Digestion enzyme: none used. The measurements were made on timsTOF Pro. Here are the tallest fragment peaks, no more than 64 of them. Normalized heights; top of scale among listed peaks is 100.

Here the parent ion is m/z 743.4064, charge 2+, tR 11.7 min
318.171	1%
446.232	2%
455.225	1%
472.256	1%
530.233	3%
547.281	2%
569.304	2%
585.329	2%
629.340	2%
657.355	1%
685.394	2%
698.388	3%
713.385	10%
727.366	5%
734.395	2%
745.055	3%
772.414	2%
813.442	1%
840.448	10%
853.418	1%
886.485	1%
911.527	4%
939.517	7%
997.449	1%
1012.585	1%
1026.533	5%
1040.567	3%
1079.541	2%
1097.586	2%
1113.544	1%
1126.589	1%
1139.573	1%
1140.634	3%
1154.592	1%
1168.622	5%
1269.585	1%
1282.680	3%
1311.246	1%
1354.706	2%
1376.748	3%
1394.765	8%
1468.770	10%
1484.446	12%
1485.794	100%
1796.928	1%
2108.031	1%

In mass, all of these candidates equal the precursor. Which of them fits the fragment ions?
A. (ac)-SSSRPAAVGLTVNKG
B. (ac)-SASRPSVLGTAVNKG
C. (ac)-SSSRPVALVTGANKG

Answer: C
Looking at matched b and y ions, we get 3 for A, 5 for B and 10 for C.

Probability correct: 99%
Peak annotations: y3 318.171; y5 446.232; y6 547.281; b7 727.366; precursor-H2O^2 734.395; y9-NH3 813.442; b8 840.448; y10-H2O 911.527; b9 939.517; b10 1040.567; b11 1097.586; a12 1140.634; b12 1168.622; b13 1282.680; precursor 1485.794